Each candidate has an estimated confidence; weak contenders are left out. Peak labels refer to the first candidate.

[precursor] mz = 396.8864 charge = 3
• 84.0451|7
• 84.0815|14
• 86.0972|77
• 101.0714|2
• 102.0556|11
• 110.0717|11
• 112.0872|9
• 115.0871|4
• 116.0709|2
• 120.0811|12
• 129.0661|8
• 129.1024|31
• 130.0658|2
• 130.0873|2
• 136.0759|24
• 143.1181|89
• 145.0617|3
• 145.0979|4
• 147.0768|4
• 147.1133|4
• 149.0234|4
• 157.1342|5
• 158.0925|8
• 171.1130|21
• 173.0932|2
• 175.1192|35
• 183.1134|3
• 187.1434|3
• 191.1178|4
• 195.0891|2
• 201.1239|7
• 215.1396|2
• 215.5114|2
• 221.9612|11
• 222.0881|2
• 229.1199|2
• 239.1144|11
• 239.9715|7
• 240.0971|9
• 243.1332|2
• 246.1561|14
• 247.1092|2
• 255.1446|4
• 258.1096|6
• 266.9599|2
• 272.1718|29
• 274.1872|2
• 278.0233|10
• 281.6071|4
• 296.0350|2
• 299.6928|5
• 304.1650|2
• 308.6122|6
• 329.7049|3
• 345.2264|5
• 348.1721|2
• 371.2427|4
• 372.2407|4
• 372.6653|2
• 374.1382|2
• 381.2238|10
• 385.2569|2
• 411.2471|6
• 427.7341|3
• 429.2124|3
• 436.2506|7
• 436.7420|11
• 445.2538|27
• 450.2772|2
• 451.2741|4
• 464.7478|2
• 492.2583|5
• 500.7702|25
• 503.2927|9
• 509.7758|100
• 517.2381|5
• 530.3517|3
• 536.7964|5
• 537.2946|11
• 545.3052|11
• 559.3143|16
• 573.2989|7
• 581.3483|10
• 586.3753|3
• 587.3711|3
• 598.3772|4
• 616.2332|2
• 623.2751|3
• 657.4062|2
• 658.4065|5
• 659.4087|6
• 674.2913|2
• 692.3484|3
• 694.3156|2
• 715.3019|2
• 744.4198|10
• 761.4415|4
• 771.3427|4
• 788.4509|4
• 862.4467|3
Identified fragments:
509.78	y8++
143.12	a2
86.10	immonium L/I
175.12	y1
272.17	y2
445.25	y7++
500.77	y8-H2O++
136.08	immonium Y
171.11	b2
559.31	y9++
102.06	immonium E
436.74	y7-NH3++
581.35	y5-NH3
381.22	y6++
744.42	y6-NH3
240.10	internal-EQ-H2O
112.09	immonium R-NH3
158.09	y1-NH3
84.05	immonium E-H2O
201.12	internal-VE-CO
411.25	y3-NH3
258.11	internal-EQ
299.69	y5++
761.44	y6
598.38	y5
255.14	y2-NH3
229.12	internal-VE
101.07	immonium Q
Top candidate: AVEQYGLRPR - 0.99
Modified residues: none | Elemental formula: C52H85N17O15 | Precursor mass error: -3.1 ppm | Cleavages seen: 7 of 9 | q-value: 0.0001 | From protein: Beta-ketoadipyl CoA thiolase with thiolase-like domain (FRAAL2514, Q0RMT6) | Stretches of unproven order: G6-R8

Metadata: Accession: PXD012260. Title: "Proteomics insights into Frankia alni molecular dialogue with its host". Biological source: Frankia alni ACN14a. Recorded for this sample: strain: ACN14a. Enzymatic digestion was performed using trypsin. Data acquired on Q Exactive.